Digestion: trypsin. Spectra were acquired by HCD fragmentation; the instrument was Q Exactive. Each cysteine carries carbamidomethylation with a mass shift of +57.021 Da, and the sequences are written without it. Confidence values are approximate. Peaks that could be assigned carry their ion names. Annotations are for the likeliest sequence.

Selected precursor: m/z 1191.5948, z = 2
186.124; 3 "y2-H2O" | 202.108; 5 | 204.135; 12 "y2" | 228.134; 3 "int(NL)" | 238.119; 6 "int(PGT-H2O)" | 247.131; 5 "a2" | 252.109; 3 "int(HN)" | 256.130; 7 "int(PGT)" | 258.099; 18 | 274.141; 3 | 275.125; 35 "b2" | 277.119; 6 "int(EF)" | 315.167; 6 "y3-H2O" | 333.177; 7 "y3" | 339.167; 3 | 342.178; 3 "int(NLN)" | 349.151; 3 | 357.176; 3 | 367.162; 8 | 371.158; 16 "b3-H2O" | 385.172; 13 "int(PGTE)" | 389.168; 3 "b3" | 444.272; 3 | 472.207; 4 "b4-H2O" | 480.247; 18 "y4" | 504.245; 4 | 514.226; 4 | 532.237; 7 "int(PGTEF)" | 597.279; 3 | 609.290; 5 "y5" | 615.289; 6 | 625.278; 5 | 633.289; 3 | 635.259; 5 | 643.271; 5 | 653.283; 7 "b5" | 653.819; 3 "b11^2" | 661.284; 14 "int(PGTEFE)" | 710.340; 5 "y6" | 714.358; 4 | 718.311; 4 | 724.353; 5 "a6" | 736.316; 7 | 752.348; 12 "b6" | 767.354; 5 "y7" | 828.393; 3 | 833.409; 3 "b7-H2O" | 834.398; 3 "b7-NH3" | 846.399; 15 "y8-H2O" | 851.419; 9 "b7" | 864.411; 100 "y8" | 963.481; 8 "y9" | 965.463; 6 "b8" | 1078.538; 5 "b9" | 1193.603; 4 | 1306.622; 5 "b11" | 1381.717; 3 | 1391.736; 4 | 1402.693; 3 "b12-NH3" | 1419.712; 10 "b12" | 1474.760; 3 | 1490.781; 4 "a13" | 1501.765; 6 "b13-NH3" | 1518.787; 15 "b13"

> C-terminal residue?
Lysine, symbol K.

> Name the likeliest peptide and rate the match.
HHNTYVVNLNNLVPGTEFEGK (prob. 99%)

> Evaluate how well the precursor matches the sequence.
The mass error is -0.6 ppm, as the calculated m/z is 1191.5955.

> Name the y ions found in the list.
y2, y3, y4, y5, y6, y7, y8 and y9.

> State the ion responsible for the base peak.
What appears at m/z 864.411 is y8, namely the last 8 residues (PGTEFEGK), charge 1+.